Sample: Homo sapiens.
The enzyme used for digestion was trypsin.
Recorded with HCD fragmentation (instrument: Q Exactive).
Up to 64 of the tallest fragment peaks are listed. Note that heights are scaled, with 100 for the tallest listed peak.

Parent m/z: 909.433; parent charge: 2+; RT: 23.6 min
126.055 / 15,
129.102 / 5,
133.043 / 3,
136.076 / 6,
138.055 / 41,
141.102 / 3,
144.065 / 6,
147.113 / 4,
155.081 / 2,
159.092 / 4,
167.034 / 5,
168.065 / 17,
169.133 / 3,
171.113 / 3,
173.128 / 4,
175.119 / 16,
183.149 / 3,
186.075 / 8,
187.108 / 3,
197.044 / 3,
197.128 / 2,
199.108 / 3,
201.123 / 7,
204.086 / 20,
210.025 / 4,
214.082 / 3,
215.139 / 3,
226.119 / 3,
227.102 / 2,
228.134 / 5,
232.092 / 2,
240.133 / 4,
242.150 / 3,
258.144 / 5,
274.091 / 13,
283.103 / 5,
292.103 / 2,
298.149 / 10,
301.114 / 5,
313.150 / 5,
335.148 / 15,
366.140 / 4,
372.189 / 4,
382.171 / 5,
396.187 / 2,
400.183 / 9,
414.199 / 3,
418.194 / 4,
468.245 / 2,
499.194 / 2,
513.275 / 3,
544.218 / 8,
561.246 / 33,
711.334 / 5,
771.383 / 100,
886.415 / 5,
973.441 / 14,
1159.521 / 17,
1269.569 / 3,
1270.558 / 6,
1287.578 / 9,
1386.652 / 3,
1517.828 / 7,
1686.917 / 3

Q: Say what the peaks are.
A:
- 175.119: y1 +R
- 335.148: y2 +C(+57.02)
- 561.246: y4 +PE
- 771.383: y6 +PL
- 886.415: y7 +D
- 973.441: y8 +S
- 1159.521: y9 +W
- 1287.578: y10 +Q
- 1386.652: y11 +V
- 201.123: b2 +IS
- 258.144: b3 +G
- 544.218: y4-NH3
- 1269.569: y10-H2O
- 1270.558: y10-NH3
- 240.133: b3-H2O
- 414.199: b5-H2O
- 173.128: a2
- 187.108: int. SV
- 199.108: int. PE-CO
- 214.082: int. SGS-H2O
- 227.102: int. PE
- 228.134: int. VQ
- 232.092: int. SGS
- 133.043: C(cam) immonium
- 159.092: W immonium

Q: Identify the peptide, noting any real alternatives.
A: ISGSSVQWSDPLPEC(+57.02)R
How sure: 99%
Alternatives: nothing close

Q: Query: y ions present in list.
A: y1, y2, y4, y6, y7, y8, y9, y10 and y11.

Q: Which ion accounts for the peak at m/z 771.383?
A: m/z 771.383 corresponds to y6, i.e. the last 6 residues (PLPECR), charge 1+.

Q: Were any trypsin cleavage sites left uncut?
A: No missed cleavages.

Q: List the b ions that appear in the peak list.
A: b2 and b3.